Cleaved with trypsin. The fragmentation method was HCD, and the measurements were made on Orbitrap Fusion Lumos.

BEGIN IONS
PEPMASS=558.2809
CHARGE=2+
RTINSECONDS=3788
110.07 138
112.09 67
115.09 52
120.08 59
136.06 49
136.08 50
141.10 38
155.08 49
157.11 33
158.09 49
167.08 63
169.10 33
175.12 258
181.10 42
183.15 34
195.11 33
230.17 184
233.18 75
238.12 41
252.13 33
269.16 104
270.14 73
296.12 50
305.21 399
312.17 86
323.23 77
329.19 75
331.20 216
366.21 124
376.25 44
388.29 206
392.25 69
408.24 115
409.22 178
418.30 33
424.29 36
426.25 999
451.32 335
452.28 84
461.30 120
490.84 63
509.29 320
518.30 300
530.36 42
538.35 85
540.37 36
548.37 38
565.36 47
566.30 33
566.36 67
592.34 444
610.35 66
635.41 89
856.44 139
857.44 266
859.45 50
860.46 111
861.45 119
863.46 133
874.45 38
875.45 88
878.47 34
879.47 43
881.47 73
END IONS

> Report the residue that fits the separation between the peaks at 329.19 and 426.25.
The gap comes to 97.06. The residue that fits is proline (P), residue mass 97.05.

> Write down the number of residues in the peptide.
7 amino acid residues.

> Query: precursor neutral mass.
The m/z less the proton mass (1.00728), all multiplied by 2, is 1114.547 Da.

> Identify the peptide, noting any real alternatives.
[TMTpro]-FGT[Phospho]PPGR
Certainty: 0.99

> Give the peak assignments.
- 426.25: y4
- 592.34: b3-H3PO4
- 305.21: cleaved tag
- 509.29: p-H3PO4²⁺
- 175.12: y1
- 409.22: y4-NH3
- 408.24: y4-H2O
- 312.17: y3-NH3
- 452.28: b1
- 329.19: y3
- 112.09: imm R-NH3
- 120.08: imm F
- 158.09: y1-NH3
- 424.29: a1
- 252.13: internal PPG
- 157.11: y1-H2O
- 566.30: y6-H3PO4